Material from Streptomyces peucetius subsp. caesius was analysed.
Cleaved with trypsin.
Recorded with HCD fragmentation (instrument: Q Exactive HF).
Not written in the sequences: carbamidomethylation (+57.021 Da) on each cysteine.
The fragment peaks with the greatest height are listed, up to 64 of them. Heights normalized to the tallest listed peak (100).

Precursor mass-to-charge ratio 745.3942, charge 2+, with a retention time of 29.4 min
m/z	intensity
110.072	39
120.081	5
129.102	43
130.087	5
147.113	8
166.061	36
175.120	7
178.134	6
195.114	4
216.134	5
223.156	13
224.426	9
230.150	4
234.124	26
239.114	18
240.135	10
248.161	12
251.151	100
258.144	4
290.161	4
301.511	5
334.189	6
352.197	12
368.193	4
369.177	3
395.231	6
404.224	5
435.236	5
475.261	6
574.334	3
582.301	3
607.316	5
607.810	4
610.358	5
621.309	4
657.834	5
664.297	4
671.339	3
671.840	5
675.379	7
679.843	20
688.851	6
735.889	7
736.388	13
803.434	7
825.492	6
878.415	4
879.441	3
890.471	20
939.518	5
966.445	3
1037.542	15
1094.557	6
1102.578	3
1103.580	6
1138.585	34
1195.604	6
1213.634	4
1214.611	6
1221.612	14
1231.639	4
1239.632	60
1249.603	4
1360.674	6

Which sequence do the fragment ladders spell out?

With a charge of 2+, the precursor at m/z 745.3942 amounts to 1488.774 Da as a neutral molecule.

The y ions, taken from the C-terminus, build up from water plus a proton (19.018):
y1 175.120: +156.102 = R
y(n) 404.224: +229.104 = a mass that would fit Q + T
y(n) 475.261: +71.037 = A
y(n) 574.334: +99.073 = V
y(n) 675.379: +101.045 = T
y(n) 803.434: +128.055 = Q
y(n) 890.471: +87.037 = S
y(n) 1037.542: +147.071 = F
y(n) 1138.585: +101.043 = T
y(n) 1239.632: +101.047 = T
MH+ minus the last y ion: 250.15 = a mass that would fit H + L/I

b fragments, read from the N-terminus, starting with one proton (1.007):
b2 251.151: +250.144 = a mass that would fit H + L/I
b3 352.197: +101.046 = T

Result: [250.144 Da]TTFSQTVA[229.104 Da]R, incomplete where a mass is shown.

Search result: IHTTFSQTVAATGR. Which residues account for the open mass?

250.144 = IH (calculated 250.143)
229.104 = ATG (calculated 229.106)
Calculated mass 1488.768 Da; observed 1488.774 Da.

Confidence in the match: 0.99
Peak identities: 110.07 -> imm. H, 120.08 -> imm. F, 175.12 -> y1, 223.16 -> a2, 239.11 -> int HT, 251.15 -> b2, 334.19 -> b3-H2O, 352.20 -> b3, 404.22 -> y4, 435.24 -> b4-H2O, 475.26 -> y5, 574.33 -> y6, 582.30 -> b5-H2O, 621.31 -> b12-NH3++, 675.38 -> y7, 679.84 -> y13-H2O++, 688.85 -> y13++, 736.39 -> prec-H2O++, 803.43 -> y8, 890.47 -> y9, 1037.54 -> y10, 1138.59 -> y11, 1221.61 -> y12-H2O, 1239.63 -> y12